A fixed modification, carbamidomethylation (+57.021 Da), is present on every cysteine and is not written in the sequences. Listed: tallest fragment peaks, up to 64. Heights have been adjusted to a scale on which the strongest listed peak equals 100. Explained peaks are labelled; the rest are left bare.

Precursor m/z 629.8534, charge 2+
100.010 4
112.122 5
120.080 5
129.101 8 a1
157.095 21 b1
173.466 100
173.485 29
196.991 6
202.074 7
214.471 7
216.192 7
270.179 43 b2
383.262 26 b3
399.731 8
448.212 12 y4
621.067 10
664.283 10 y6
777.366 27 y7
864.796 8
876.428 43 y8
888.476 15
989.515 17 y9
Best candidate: [+43.0058]-LLIVLTDGESR
Certainty: probable, 85%
Mods: carbamylation on the N-terminus | Chemical formula: C54H95N15O19 | Monoisotopic mass: 1257.6929 Da | Explained intensity: 49% | Bonds covered: 6 of 10 | Taxon: Labeo rohita | Precursor neutral mass: 1257.692 Da

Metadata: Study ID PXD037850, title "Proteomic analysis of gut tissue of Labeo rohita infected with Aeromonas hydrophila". The material is from Labeo rohita. Sample details: material: intestine tissue; treatment: vehicle (PBS injection); time: 48 hours post infection. Enzyme used for proteolysis: trypsin. For these measurements the instrument was Orbitrap Fusion and fragmentation was done by HCD.